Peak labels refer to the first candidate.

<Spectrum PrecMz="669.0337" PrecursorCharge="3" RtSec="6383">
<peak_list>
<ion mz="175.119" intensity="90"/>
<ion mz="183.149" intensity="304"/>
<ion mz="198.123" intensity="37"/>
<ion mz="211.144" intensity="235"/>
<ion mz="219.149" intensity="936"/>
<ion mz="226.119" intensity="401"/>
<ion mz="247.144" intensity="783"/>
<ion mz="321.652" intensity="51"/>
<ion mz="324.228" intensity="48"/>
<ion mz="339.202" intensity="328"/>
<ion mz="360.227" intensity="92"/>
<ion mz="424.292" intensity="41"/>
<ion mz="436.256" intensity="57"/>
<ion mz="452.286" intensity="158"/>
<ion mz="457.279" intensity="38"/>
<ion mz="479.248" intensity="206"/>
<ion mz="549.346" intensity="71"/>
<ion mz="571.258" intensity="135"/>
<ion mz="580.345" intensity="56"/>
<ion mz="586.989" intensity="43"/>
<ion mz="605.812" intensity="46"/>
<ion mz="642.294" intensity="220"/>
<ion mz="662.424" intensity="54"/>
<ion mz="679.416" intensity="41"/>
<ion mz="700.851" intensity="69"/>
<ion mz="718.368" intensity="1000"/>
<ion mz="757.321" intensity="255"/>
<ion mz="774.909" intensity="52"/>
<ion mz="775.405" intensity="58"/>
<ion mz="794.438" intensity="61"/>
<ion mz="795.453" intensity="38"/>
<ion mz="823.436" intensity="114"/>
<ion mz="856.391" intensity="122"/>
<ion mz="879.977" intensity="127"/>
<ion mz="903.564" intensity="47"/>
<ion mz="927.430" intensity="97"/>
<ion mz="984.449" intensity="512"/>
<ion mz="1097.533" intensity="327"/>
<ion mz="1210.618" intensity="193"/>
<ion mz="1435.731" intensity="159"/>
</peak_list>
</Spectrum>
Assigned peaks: 718.368 -> y14^2 | 219.149 -> a2 | 247.144 -> b2 | 984.449 -> y10 | 226.119 -> internal PQ | 339.202 -> internal IPQ | 1097.533 -> y11 | 183.149 -> internal LP-CO | 757.321 -> y7 | 211.144 -> internal LP | 642.294 -> y6 | 1210.618 -> y12 | 1435.731 -> y14 | 452.286 -> internal IPQI | 571.258 -> y5 | 879.977 -> y17^2 | 856.391 -> y8 | 823.436 -> y16^2 | 927.430 -> y9 | 360.227 -> b3 | 175.119 -> y1 | 775.405 -> y15^2 isotope | 436.256 -> internal PIPQ | 580.345 -> internal PQILGA | 662.424 -> internal PIPQIL | 774.909 -> y15^2 | 321.652 -> y6^2 | 324.228 -> internal LPI | 605.812 -> y12^2 | 586.989 -> y17^3 | 457.279 -> b4 | 198.123 -> internal PQ-CO
Peptide: FVLPIPQILGAVDAGSHDR
Confidence: 0.99
Other candidates: none
Mods: none; Calculated mass: 2004.0793 Da; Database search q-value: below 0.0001; Protein match: Gluconate transporter (Pden_2931, A1B671); Residues: 212-230; Organism: Paracoccus denitrificans; Neutral mass: 2004.079 Da

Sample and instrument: Sampled organism(s): Paracoccus denitrificans SD1. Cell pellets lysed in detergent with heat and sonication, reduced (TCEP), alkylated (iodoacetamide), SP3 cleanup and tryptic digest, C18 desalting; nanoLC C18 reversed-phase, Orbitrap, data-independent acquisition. Conditions of this sample: material: cells. The protease used was trypsin. For these measurements the instrument was Orbitrap Exploris 480 and fragmentation was done by HCD.